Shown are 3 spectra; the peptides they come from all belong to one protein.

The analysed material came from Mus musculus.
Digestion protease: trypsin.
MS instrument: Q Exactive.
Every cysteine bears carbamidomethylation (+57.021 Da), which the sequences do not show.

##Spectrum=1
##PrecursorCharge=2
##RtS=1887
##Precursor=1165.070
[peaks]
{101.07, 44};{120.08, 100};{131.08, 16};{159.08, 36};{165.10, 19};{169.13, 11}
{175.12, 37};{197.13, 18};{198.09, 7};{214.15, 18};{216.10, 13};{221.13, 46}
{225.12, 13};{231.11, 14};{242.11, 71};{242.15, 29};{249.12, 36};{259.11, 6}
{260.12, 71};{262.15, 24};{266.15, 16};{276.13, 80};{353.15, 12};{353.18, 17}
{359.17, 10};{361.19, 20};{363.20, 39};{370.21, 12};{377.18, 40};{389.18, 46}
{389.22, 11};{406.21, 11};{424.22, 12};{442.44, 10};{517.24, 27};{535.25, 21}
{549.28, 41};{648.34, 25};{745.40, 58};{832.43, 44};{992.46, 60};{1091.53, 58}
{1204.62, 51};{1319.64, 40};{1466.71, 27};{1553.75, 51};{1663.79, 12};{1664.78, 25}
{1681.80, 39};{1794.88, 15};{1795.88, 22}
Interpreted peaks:
101.07,immonium Q
120.08,immonium F
131.08,a2
159.08,b2
169.13,internal PV-CO
175.12,y1
197.13,internal PV
198.09,internal QS-H2O
214.15,internal QI-CO
216.10,internal QS
221.13,internal TF-CO
231.11,internal TF-H2O
242.11,b3-H2O
242.15,internal QI
249.12,internal TF
260.12,b3
262.15,y2
276.13,internal FQ
359.17,internal TFQ-H2O
363.20,y3
370.21,internal QIQ
377.18,internal TFQ
389.18,b4-H2O
389.22,internal FQI
517.24,b5-H2O
535.25,b5
549.28,y4
648.34,b6
745.40,y6
832.43,y7
992.46,y8
1091.53,y9
1204.62,y10
1319.64,y11
1466.71,y12
1553.75,y13
1663.79,b15-H2O
1664.78,b15-NH3
1681.80,b15
1794.88,y15
1795.88,y15 isotope
Sequence: SATFQIQSFDIVCSPVWTSR - firm

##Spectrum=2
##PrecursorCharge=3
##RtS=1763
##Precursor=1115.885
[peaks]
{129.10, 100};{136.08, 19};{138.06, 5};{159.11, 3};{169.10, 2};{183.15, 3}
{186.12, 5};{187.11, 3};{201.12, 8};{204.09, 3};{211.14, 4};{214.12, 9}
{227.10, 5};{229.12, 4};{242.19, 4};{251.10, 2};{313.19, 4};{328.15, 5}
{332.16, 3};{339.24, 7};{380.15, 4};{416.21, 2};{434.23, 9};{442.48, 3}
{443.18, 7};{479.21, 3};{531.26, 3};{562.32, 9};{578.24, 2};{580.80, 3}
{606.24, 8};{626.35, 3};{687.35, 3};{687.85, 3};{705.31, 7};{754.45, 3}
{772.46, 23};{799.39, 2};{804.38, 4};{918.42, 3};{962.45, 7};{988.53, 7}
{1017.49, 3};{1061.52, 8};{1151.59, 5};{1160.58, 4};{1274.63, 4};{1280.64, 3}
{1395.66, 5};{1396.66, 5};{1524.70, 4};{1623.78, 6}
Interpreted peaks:
129.10,y1-H2O
136.08,immonium Y
201.12,a2
229.12,b2
313.19,internal VVN
328.15,internal PET
339.24,internal LKP
380.15,internal TDY
416.21,y4-H2O
434.23,y4
443.18,internal PETD
479.21,internal TDYV
531.26,b9(2+)
562.32,y5
580.80,b10(2+)
606.24,internal PETDY
626.35,internal PLKGTE
687.35,b12(2+)
687.85,b12(2+) isotope
705.31,internal PETDYV
754.45,y7-H2O
772.46,y7
799.39,b7
962.45,b8
988.53,y9
1061.52,b9
1151.59,y10
1160.58,b10
1274.63,b11
1280.64,y11
1395.66,y12
1396.66,y12 isotope
1524.70,y13
1623.78,b14
Sequence: DLKPETDYVVNVYSVVEDEYSEPLKGTEK - firm

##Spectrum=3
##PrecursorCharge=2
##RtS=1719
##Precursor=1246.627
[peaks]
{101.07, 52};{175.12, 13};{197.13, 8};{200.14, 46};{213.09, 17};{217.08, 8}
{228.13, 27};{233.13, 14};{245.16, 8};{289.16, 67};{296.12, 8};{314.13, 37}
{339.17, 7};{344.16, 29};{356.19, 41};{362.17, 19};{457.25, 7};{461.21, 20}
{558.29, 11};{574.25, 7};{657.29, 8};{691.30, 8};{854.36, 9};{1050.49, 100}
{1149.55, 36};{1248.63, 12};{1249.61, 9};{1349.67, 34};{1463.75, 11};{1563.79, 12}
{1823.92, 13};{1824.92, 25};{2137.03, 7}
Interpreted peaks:
101.07,immonium Q
175.12,y1
197.13,internal VP
200.14,a2
213.09,internal PD
217.08,internal DT
228.13,b2
289.16,y3
296.12,internal PDT-H2O
314.13,internal PDT
339.17,b3-NH3
344.16,internal TPY-H2O
356.19,b3
362.17,internal TPY
461.21,y5
574.25,internal PDTPY
691.30,y7
854.36,y8
1050.49,y10
1149.55,y11
1248.63,y12
1349.67,y13
1563.79,y15
1823.92,y17
1824.92,y17 isotope
Sequence: NLQPDTPYTITVVPVYTEGDGGR - firm

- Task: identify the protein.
  Collagen alpha-1(XII) chain (Col12a1, Q60847).